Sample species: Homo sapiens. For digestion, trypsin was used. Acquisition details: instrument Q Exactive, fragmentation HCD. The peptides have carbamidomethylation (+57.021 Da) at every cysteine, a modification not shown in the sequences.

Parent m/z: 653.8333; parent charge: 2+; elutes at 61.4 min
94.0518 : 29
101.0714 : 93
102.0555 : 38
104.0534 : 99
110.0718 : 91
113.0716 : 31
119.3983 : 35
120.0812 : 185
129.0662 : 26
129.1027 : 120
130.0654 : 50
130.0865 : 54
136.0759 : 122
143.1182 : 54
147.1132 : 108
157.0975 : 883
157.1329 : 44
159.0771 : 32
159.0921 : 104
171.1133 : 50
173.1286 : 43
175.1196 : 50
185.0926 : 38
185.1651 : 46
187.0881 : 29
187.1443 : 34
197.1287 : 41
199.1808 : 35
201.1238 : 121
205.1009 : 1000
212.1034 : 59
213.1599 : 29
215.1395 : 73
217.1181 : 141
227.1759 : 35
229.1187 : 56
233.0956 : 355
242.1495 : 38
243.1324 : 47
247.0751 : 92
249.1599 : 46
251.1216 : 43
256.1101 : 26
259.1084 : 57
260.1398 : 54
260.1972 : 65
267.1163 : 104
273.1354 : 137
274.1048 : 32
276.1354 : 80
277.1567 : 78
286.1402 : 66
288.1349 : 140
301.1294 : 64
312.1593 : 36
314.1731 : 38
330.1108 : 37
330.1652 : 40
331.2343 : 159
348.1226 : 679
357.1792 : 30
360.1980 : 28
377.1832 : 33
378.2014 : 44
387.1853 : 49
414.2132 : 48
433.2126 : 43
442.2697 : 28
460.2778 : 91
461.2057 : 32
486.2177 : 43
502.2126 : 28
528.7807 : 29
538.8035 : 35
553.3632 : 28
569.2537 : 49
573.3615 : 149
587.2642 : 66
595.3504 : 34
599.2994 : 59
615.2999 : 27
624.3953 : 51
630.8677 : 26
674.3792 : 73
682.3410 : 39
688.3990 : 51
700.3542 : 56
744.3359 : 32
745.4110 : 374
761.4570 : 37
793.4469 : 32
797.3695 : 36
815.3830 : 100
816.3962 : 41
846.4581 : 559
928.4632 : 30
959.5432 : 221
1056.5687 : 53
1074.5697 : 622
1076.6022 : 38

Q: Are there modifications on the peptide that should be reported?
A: No, none to report.

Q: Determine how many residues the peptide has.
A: 12 residues in total.

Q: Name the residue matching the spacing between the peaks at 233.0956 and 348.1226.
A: Gap of 115.0270 observed, consistent with residue mass 115.0269 for aspartate (D).

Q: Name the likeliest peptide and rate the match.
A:
1. TMDLTGDLEALK - almost certain

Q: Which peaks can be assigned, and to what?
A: 102.0555 [Imm-E], 104.0534 [Imm-M], 129.1027 [y1-H2O], 130.0865 [y1-NH3], 147.1132 [y1], 159.0771 [int(TG)], 187.1443 [int(LT-CO)], 197.1287 [int(LT-H2O)], 201.1238 [int(DL-CO)], 205.1009 [a2], 215.1395 [int(LT)], 229.1187 [int(DL)], 233.0956 [b2], 243.1324 [int(LE)], 247.0751 [int(MD)], 260.1972 [y2], 274.1048 [int(TGD)], 286.1402 [int(GDL)], 314.1731 [int(LEA)], 330.1108 [b3-H2O], 330.1652 [int(DLT)], 331.2343 [y3], 348.1226 [b3], 387.1853 [int(DLTG)], 433.2126 [a4], 442.2697 [y4-H2O], 460.2778 [y4], 461.2057 [b4], 528.7807 [y10-H2O(2+)], 573.3615 [y5], 745.4110 [y7], 846.4581 [y8], 959.5432 [y9], 1056.5687 [y10-H2O], 1074.5697 [y10]

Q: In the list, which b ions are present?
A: b2, b3 and b4.